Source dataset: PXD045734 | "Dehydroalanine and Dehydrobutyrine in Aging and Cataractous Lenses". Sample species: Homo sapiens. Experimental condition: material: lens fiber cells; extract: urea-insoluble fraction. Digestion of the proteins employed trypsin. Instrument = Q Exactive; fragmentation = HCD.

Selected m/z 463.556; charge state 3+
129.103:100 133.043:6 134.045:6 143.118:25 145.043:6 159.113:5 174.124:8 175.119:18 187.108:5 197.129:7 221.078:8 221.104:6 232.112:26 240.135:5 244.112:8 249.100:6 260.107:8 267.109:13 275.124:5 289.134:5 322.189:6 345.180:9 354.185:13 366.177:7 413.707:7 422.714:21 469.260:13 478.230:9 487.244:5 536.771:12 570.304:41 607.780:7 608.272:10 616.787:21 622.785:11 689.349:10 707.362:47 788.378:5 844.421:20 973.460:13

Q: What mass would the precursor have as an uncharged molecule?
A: Subtract 1.00728 from the m/z and multiply the result by 3: 1387.646 Da.

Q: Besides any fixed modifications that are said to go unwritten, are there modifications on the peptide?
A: Yes, it carries carbamidomethylation on the N-terminus and carbamidomethylation on C2.

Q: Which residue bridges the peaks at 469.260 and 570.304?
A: A gap of 101.044 fits threonine (T), residue mass 101.048.

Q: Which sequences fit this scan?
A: (cam)-VC(cam)VEHHTFFR
Probability: 0.90
Alternatives: none

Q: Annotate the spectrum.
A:
- a1, 129.103
- imm C(cam), 133.043
- y1, 175.119
- internal C(cam)V-28, 232.112
- internal EH-18, 249.100
- internal C(cam)V, 260.107
- internal EH, 267.109
- internal HH, 275.124
- a2, 289.134
- y2, 322.189
- y5-18^2+, 345.180
- y5^2+, 354.185
- internal VEH, 366.177
- y6-18^2+, 413.707
- y6^2+, 422.714
- y3, 469.260
- y7-18^2+, 478.230
- y8^2+, 536.771
- y4, 570.304
- b9^2+, 607.780
- y9-17^2+, 608.272
- y9^2+, 616.787
- y5-18, 689.349
- y5, 707.362
- y6, 844.421
- y7, 973.460

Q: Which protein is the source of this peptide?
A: Band 4.1-like protein 3 (EPB41L3, Q9Y2J2), residues 379 to 388 (shared; other genes: 1).